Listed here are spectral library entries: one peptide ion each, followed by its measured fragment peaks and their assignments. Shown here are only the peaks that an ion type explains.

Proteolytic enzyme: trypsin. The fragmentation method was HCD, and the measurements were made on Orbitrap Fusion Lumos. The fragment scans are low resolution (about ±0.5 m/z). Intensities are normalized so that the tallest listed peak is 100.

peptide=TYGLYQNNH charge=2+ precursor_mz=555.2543
156.07(5) [y1]
237.12(100) [a2]
265.12(16) [b2]
270.14(8) [y2]
304.12(2) [b3-H2O]
322.19(25) [b3]
384.23(13) [y3]
385.18(3) [y3 M+1]
495.25(14) [y4-NH3]
496.31(4) [y4-NH3 M+1]
512.27(9) [y4]
658.26(8) [y5-NH3]
659.24(4) [y5-NH3 M+1]
675.32(37) [y5]
676.28(13) [y5 M+1]
788.44(6) [y6]
828.41(17) [y7-NH3]
829.39(8) [y7-NH3 M+1]
845.44(64) [y7]
846.43(30) [y7 M+1]
1008.51(3) [y8]
Est. probability: 99%